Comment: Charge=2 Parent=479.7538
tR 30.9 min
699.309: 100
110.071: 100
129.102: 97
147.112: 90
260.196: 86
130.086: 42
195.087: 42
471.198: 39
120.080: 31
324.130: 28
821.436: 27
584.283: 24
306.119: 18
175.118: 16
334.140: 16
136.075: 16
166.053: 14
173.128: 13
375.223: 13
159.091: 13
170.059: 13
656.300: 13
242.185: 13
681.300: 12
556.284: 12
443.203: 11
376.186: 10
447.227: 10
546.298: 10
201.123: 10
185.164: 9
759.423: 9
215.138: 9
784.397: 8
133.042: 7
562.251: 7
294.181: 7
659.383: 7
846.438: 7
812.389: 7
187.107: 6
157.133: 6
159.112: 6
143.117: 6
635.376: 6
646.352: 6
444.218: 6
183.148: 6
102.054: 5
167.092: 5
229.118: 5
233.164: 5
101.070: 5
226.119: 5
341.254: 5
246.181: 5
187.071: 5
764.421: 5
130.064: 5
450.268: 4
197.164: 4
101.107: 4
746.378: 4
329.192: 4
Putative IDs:
* HGEFIDLK 0.99
Mods: none; Formula: C44H67N11O13; Calculated monoisotopic mass: 957.4920 Da; Mass error: +1.1 ppm; Bonds covered: 7 of 7; Order not shown by the fragments: none
Marked peaks:
- Imm-K, 101.11
- Imm-E, 102.05
- Imm-H, 110.07
- Imm-F, 120.08
- y1-H2O, 129.10
- y1-NH3, 130.09
- y1, 147.11
- a2, 167.09
- int GE, 187.07
- b2, 195.09
- int ID-CO, 201.12
- int ID, 229.12
- y2-H2O, 242.19
- y2, 260.20
- b3-H2O, 306.12
- b3, 324.13
- int GEF, 334.14
- y3, 375.22
- int FID, 376.19
- a4, 443.20
- b4, 471.20
- a5, 556.28
- b5, 584.28
- y5, 635.38
- b6-H2O, 681.30
- b6, 699.31
- y6, 764.42
- a7, 784.40
- b7, 812.39
- y7, 821.44

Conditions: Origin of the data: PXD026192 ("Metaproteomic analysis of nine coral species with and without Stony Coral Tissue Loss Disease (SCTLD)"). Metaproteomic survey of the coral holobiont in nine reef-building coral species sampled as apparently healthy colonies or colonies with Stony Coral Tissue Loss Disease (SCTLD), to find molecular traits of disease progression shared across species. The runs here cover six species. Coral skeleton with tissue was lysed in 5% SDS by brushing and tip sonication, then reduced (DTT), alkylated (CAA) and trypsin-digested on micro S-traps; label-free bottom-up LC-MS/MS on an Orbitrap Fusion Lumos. Experimental condition: organism: Dichocoenia stokesii; material: coral nubbin (tissue with skeleton). Protease: trypsin. MS/MS acquired on Orbitrap Fusion Lumos.